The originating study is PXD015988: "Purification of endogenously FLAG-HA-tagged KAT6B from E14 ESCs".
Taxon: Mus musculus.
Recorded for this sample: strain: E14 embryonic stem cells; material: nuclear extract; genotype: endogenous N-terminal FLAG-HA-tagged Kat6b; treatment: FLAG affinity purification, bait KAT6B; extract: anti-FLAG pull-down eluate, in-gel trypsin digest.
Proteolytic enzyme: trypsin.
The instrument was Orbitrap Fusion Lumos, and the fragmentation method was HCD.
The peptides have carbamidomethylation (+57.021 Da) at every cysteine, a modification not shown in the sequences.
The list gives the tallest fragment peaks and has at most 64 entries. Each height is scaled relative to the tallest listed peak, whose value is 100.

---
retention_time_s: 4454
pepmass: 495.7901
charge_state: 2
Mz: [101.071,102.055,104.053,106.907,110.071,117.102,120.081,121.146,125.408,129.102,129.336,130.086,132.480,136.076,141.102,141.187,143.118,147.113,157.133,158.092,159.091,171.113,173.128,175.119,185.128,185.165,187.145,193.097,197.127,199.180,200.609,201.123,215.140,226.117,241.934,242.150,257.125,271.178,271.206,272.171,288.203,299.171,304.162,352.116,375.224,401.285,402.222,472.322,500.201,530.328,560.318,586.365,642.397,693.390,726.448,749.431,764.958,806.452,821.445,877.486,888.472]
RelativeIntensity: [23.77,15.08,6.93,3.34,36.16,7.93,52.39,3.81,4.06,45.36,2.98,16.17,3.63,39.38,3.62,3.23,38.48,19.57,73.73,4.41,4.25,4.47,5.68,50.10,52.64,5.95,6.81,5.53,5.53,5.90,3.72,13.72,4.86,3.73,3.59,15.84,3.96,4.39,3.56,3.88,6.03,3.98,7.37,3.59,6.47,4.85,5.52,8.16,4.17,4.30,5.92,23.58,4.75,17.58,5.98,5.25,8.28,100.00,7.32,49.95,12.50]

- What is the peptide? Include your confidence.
  LAGYNALLR [0.99]

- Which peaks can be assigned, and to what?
  175.12 = y1 +R, 288.20 = y2 +L, 401.29 = y3 +L, 472.32 = y4 +A, 586.37 = y5 +N, 749.43 = y6 +Y, 806.45 = y7 +G, 877.49 = y8 +A, 185.13 = b2 +LA, 242.15 = b3 +G, 158.09 = y1-NH3, 271.18 = y2-NH3, 157.13 = a2, 299.17 = int(NAL), 136.08 = imm Y